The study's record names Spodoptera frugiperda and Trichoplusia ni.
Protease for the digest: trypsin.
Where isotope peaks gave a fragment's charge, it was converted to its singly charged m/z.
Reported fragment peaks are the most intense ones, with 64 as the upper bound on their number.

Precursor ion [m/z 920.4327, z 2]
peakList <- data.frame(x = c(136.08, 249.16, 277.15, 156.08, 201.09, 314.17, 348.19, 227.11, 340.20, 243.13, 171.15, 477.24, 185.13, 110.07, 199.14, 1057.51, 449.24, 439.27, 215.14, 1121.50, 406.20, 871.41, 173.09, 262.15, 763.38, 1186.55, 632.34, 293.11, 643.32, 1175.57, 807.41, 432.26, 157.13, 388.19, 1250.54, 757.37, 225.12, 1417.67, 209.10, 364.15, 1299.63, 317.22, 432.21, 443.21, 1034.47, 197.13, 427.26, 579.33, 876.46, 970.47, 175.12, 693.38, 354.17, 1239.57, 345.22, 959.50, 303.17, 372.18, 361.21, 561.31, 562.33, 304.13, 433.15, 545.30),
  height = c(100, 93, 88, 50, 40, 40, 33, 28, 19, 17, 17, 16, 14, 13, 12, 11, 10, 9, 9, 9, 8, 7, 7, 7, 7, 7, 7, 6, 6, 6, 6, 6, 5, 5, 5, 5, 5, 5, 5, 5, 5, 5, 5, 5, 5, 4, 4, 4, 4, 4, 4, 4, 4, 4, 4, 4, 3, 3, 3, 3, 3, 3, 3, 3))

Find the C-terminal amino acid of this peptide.
Residue: histidine (H).

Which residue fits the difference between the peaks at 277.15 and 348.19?
The spacing comes out at 71.04. That corresponds to alanine (A), residue mass 71.04.

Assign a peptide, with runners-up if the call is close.
YLAELESYNNGM[Oxidation]VLAH
Probability correct: 99%
Not ruled out: n/a

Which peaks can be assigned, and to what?
y1 (156.08); y2 (227.11); y3 (340.20); y4 (439.27); y6 (643.32); y7 (757.37); y8 (871.41); y9 (1034.47); y10 (1121.50); y11 (1250.54); b2 (277.15); b3 (348.19); b4 (477.24); y2-H2O (209.10); y6-CH4SO (579.33); y8-CH4SO (807.41); y9-CH4SO (970.47); y10-CH4SO (1057.51); y11-CH4SO (1186.55); y12-CH4SO (1299.63); a2 (249.16); a4 (449.24); int(LA-CO) (157.13); int(AE-CO) (173.09); int(LA) (185.13); int(AE) (201.09); int(EL-CO) (215.14); int(EL-H2O) (225.12); int(EL) (243.13); int(GM[Oxidation]V) (304.13); int(LAE) (314.17); int(ELE-H2O) (354.17); int(ELE) (372.18); int(LAEL) (427.26); int(AELE) (443.21); immonium H (110.07); immonium Y (136.08)

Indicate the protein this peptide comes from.
SFRICE_015281 (SFRICE_015281, A0A2H1VZJ0, Spodoptera frugiperda), residues 89 to 104 (shared; other genes: 3).

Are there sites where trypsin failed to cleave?
No, none.

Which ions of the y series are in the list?
y1, y2, y3, y4, y6, y7, y8, y9, y10 and y11.